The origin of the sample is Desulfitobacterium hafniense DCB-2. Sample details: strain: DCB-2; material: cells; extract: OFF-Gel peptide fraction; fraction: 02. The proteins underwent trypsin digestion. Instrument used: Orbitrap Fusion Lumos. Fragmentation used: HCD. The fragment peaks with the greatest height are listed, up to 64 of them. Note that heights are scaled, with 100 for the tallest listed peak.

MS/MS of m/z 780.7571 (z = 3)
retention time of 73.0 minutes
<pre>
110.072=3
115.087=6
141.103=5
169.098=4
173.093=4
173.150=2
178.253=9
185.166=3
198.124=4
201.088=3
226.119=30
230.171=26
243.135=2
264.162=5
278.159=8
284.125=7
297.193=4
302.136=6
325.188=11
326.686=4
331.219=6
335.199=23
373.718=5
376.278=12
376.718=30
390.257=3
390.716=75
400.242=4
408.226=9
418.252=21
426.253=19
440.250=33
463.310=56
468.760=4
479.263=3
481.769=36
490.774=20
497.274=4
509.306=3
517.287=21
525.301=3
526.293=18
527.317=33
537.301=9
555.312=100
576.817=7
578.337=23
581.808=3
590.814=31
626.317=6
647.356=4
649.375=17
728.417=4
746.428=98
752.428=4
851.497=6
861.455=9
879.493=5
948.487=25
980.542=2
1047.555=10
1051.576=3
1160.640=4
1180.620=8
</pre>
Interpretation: (+229.16)-TSHPQVTAELVSDPADSK(+229.16)
Probability: 0.99
Theoretical neutral mass: 2339.2374 Da; Mass error: +5.1 ppm; Intensity explained: 86%; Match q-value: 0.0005; Protein: Putative cell wall binding repeat 2-containing protein (Dhaf_4483, B8FWI6); Termini: one end was not made by the enzyme; Stretches of unproven order: none
What each peak is: [(110.072, "H immonium"), (141.103, "int PA-CO"), (169.098, "int PA"), (173.093, "int TA"), (198.124, "int PQ-CO"), (201.088, "int AE"), (226.119, "int PQ"), (230.171, "intact tag"), (243.135, "int EL"), (278.159, "b3^2+"), (284.125, "int DPA"), (302.136, "int TAE"), (325.188, "y4^2+"), (326.686, "b4^2+"), (331.219, "b1"), (373.718, "y5^2+"), (376.278, "y1"), (390.257, "a2"), (390.716, "b5^2+"), (400.242, "b2-H2O"), (418.252, "b2"), (440.250, "b6^2+"), (463.310, "y2"), (481.769, "b7-H2O^2+"), (490.774, "b7^2+"), (497.274, "int PQVTA"), (517.287, "b8-H2O^2+"), (526.293, "b8^2+"), (527.317, "a3"), (537.301, "b3-H2O"), (555.312, "b3"), (578.337, "y3"), (581.808, "b9-H2O^2+"), (590.814, "b9^2+"), (626.317, "int PQVTAE"), (647.356, "b10^2+"), (649.375, "y4"), (728.417, "y5-H2O"), (746.428, "y5"), (851.497, "a6"), (861.455, "y6"), (879.493, "b6"), (948.487, "y7"), (980.542, "b7"), (1047.555, "y8"), (1051.576, "b8"), (1160.640, "y9"), (1180.620, "b9")]